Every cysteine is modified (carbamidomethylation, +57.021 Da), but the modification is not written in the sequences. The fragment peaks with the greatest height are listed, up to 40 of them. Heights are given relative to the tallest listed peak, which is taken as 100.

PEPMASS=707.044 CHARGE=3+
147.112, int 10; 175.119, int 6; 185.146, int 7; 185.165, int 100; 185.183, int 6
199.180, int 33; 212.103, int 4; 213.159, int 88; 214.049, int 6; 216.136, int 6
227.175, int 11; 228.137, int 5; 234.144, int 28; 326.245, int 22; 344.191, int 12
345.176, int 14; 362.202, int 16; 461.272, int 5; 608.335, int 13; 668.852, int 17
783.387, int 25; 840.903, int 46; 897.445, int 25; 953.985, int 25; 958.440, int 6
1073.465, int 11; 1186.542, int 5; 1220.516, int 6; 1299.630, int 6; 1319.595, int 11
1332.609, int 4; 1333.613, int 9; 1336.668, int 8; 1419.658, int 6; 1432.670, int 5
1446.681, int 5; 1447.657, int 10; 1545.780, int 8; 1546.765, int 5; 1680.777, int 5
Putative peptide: VILIDGGDSAWRLDFVQSK, probability 0.99
Matched intensity: 78%; Bond coverage: 10 of 18; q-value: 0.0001; Protein's organism: Aspergillus brasiliensis; Observed mass: 2118.110 Da
Peak annotations: y1 147.112, a2 185.165, internal IL-28 199.180, b2 213.159, y2-18 216.136, internal IL 227.175, y2 234.144, b3 326.245, y3-18 344.191, y3-17 345.176, y3 362.202, y4 461.272, y5 608.335, y11^2 668.852, y14^2 783.387, y15^2 840.903, y16^2 897.445, y17^2 953.985, y15 1680.777

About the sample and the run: The origin of the sample is Aspergillus brasiliensis CBS 101740. The sample: strain: CBS 101740; material: conidia; treatment: pulsed light; dose: 1.24 J/cm2. Protease: trypsin. Source instrument: Q Exactive HF.